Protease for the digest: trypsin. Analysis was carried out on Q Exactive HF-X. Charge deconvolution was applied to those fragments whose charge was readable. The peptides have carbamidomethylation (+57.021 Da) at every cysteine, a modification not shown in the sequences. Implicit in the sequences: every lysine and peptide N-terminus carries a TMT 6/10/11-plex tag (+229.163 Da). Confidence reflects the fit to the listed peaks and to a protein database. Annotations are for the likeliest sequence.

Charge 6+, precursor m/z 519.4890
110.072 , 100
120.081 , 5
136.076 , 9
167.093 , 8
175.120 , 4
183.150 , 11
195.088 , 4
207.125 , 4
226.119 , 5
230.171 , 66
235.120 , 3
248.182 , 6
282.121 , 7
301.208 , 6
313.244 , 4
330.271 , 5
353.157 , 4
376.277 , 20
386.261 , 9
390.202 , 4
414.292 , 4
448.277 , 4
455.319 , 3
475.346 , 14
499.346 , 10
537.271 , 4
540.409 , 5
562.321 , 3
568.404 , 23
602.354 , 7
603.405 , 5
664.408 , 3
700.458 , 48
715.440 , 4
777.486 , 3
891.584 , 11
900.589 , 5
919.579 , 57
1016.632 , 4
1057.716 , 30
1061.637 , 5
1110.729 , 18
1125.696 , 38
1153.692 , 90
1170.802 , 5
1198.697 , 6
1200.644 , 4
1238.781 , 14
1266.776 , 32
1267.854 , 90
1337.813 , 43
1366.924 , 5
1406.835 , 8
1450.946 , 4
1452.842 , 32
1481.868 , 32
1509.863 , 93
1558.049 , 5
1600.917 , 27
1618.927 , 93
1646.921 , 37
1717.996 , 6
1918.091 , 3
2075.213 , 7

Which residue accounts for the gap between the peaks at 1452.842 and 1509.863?
Observed 57.021, residue mass 57.021, matched to glycine (G).

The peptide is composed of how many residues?
Length: 20 residues.

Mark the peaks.
376.277 [y1 +K]; 475.346 [y2 +V]; 603.405 [y3 +Q]; 700.458 [y4 +P]; 1057.716 [y5 +K]; 1170.802 [y6 +I]; 1267.854 [y7 +P]; 1366.924 [y8 +V]; 301.208 [b1 +A]; 448.277 [b2 +F]; 562.321 [b3 +N]; 919.579 [b4 +K]; 1016.632 [b5 +P]; 1153.692 [b6 +H]; 1266.776 [b7 +L]; 1337.813 [b8 +A]; 1452.842 [b9 +N(deam)]; 1509.863 [b10 +G]; 1646.921 [b11 +H]; 891.584 [a4]; 1125.696 [a6]; 1238.781 [a7]; 1481.868 [a10]; 1618.927 [a11]; 167.093 [internal GH-CO]; 195.088 [internal GH]; 207.125 [internal PH-CO]; 226.119 [internal PQ]; 235.120 [internal PH]; 455.319 [internal KP]; 568.404 [internal PIK]; 110.072 [imm H]; 120.081 [imm F]; 230.171 [tag ion]

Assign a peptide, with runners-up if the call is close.
AFNKPHLAN(deam)GHVVPIKPQVK
Estimated probability: 98%

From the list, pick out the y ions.
y1, y2, y3, y4, y5, y6, y7 and y8.